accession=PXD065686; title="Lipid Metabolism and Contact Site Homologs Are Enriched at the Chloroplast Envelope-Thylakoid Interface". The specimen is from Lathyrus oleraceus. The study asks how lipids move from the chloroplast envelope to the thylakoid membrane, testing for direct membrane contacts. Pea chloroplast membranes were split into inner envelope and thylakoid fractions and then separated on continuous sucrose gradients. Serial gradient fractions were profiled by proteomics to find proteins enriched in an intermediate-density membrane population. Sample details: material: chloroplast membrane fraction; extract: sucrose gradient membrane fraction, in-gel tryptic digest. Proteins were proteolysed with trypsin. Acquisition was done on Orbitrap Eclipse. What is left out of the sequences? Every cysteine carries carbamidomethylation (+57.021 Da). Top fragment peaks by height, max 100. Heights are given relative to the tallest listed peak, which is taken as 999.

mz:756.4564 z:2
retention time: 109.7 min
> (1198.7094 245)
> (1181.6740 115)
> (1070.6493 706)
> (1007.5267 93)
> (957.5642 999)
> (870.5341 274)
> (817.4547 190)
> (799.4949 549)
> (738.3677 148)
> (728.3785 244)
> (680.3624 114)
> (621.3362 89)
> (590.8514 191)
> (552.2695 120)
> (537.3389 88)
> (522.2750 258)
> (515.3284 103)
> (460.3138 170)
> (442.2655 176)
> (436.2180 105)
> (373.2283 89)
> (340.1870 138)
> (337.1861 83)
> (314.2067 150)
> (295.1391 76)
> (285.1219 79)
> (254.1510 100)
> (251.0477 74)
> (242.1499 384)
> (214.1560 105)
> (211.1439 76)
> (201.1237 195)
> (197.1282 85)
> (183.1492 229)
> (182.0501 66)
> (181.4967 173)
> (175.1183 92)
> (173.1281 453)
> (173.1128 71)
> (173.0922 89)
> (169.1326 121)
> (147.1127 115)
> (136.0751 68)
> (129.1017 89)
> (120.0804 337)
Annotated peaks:
- 129.1017: y1-H2O
- 147.1127: y1
- 173.1281: a2
- 183.1492: int. PL-CO
- 201.1237: b2
- 211.1439: int. PL
- 214.1560: int. LQ-CO
- 242.1499: int. LQ
- 314.2067: b3
- 340.1870: int. PLE
- 442.2655: b4
- 460.3138: y4
- 537.3389: b5-H2O
- 590.8514: y11-H2O++
- 799.4949: y7
- 870.5341: y8
- 957.5642: y9
- 1070.6493: y10
- 1181.6740: y11-NH3
- 1198.7094: y11
Call: SLLQLSAPLESLIK (0.99)
PTMs: none
Molecular formula: C69H122N16O21
Monoisotopic mass: 1510.8970 Da
Precursor error: +0.8 ppm
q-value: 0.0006
Species: Pisum sativum
Precursor neutral mass: 1510.898 Da
Order not shown by the fragments: S1-L2, P8-E10, S11-I13